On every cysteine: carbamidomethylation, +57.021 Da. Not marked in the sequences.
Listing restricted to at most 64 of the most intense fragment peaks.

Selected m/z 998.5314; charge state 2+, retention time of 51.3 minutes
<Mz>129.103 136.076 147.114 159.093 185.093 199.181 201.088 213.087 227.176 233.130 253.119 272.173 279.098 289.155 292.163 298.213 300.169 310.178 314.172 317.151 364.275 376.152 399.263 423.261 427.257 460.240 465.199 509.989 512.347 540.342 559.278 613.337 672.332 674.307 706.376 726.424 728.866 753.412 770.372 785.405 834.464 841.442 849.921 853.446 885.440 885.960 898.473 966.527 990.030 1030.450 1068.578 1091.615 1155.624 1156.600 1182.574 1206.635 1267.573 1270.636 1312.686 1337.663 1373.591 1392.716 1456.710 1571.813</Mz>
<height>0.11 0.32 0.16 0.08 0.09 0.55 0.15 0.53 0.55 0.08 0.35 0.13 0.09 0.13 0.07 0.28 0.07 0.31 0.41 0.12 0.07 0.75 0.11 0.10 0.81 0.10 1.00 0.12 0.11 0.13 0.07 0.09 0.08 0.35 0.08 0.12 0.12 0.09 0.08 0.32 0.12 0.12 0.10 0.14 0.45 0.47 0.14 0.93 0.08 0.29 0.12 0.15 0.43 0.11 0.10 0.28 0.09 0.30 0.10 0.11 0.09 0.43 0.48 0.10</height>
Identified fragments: 147.114 y1 +K; 310.178 y2 +Y; 423.261 y3 +L; 770.372 y6 +AEM[+15.9949]; 898.473 y7 +K; 1068.578 y9 +GI; 1155.624 y10 +S; 1270.636 y11 +D; 1456.710 y12 +W; 728.866 y12^2; 785.405 y13^2 +L; 849.921 y14^2 +E; 885.440 y15^2 +A; 227.176 b2 +LI; 298.213 b3 +A; 427.257 b4 +E; 540.342 b5 +L; 726.424 b6 +W; 841.442 b7 +D; 129.103 y1-H2O; 706.376 y6-CH4SO; 1091.615 y10-CH4SO; 1206.635 y11-CH4SO; 1392.716 y12-CH4SO; 853.446 y15-CH4SO^2; 199.181 a2; 399.263 a4; 512.347 a5; 966.527 precursor-CH4SO^2; 990.030 precursor-NH3^2; 201.088 internal AE; 300.169 internal LW; 314.172 internal IAE; 136.076 Imm-Y; 159.093 Imm-W
Putative peptide: LIAELWDSGIKAEM[+15.9949]LYK
Estimated probability: 99%
Modified residues: oxidation on M14; Molecular formula: C92H146N20O27S; Calculated mass: 1995.0387 Da; Matched intensity: 61%; Bonds covered: 12 of 16; Protein: Histidine--tRNA ligase, mitochondrial (HARS2, P49590); Location: 428-444; Species: Homo sapiens; Neutral mass: 1995.048 Da

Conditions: Organism: Homo sapiens. The protease here was trypsin. How were the ions fragmented? By HCD.